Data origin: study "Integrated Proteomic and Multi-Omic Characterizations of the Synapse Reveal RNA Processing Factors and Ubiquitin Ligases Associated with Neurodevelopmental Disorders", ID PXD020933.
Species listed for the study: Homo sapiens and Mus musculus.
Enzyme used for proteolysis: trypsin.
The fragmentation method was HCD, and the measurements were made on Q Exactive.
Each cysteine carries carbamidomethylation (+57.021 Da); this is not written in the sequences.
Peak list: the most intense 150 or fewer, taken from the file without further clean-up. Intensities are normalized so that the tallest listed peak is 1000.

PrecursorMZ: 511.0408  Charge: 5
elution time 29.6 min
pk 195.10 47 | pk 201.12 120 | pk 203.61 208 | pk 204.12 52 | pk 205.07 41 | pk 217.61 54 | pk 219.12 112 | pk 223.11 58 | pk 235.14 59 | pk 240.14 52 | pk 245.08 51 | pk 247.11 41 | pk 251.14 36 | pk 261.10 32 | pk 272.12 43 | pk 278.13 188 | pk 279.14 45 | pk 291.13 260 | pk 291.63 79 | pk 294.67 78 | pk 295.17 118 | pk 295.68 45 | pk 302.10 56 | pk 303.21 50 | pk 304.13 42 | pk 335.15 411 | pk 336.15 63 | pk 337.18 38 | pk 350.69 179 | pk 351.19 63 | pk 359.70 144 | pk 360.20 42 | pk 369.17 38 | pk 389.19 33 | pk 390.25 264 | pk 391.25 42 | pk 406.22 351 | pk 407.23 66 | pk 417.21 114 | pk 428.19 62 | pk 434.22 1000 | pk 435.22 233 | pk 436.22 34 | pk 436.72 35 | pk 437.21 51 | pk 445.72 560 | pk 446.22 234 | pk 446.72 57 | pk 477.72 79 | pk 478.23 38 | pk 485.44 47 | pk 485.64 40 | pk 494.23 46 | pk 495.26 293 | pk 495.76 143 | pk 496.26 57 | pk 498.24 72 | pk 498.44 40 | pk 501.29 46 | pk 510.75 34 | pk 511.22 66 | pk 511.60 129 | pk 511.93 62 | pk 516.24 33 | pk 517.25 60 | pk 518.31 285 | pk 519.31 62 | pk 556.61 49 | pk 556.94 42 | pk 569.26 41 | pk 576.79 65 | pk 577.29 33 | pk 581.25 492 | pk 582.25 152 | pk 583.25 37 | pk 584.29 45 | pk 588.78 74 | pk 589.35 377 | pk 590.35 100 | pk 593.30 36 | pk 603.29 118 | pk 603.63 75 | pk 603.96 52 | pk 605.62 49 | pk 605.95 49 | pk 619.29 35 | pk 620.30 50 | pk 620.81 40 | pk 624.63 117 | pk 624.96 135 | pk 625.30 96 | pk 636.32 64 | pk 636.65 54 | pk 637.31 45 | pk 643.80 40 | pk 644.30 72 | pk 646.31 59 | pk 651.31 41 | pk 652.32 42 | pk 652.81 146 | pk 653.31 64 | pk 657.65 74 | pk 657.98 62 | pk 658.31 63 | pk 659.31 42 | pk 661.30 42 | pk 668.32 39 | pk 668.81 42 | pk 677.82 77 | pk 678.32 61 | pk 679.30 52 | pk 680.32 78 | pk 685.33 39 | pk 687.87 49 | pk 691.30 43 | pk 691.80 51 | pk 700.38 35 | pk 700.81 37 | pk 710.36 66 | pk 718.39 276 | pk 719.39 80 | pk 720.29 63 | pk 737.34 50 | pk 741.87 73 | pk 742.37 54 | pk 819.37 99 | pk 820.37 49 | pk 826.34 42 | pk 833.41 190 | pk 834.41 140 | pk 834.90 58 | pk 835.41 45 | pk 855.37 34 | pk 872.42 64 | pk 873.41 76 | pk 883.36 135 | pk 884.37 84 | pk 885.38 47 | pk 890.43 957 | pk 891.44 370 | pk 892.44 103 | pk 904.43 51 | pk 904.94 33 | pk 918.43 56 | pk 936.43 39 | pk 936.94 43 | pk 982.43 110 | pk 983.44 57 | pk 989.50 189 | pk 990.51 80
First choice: (+27.99)-HQGVMVGM(+15.99)GQKDSYVGDEAQSKR
Conf.: 0.85
Elemental formula: C104H167N33O38S2
Explained intensity: 58%
Bonds covered: 16 of 22
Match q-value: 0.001
Measured neutral mass: 2550.168 Da
Residues whose order the peaks leave open: H1-M5, G9-Q10, K22-R23
Matched peaks: 205.07 [int GM(+15.99)], 240.14 [y6^3], 245.08 [int DE], 251.14 [y4-NH3^2], 272.12 [int VGD], 291.13 [b5^2], 291.63 [b5^2 13C], 295.17 [y5^2], 295.68 [y5^2 13C], 302.10 [int GDE], 303.21 [y2], 304.13 [int VGM(+15.99)], 350.69 [y6-H2O^2], 351.19 [y6-H2O^2 13C], 359.70 [y6^2], 360.20 [y6^2 13C], 369.17 [b7^2], 390.25 [y3], 391.25 [y3 13C], 417.21 [y7^2], 436.72 [y8-H2O^2], 445.72 [y8^2], 446.22 [y8^2 13C], 446.72 [y8^2 13C2], 494.23 [int KDSY], 495.26 [y9^2], 495.76 [y9^2 13C], 496.26 [y9^2 13C2], 498.24 [precursor-CH4SO^5], 498.44 [precursor-CH4SO^5 13C], 518.31 [y4], 519.31 [y4 13C], 556.61 [y15^3], 556.94 [y15^3 13C], 576.79 [y10^2], 577.29 [y10^2 13C], 581.25 [b5], 582.25 [b5 13C], 589.35 [y5], 590.35 [y5 13C], 605.62 [y16^3], 605.95 [y16^3 13C], 620.30 [y11^2], 624.63 [y17^3], 624.96 [y17^3 13C], 625.30 [y17^3 13C2], 652.32 [a6], 657.65 [y18^3], 657.98 [y18^3 13C], 658.31 [y18^3 13C2], 668.81 [y12-H2O^2], 677.82 [y12^2], 678.32 [y12^2 13C], 680.32 [b6], 691.30 [b13-H2O^2], 691.80 [b13-NH3^2], 700.38 [y6-H2O], 718.39 [y6], 719.39 [y6 13C], 737.34 [b7], 741.87 [y13^2], 742.37 [y13^2 13C], 833.41 [y7], 834.41 [y7 13C], 835.41 [y7 13C2], 872.42 [y8-H2O], 873.41 [y8-NH3], 890.43 [y8], 891.44 [y8 13C], 892.44 [y8 13C2], 904.43 [y17-CH4SO^2], 904.94 [y17-CH4SO^2 13C], 936.43 [y17^2], 936.94 [y17^2 13C], 989.50 [y9], 990.51 [y9 13C]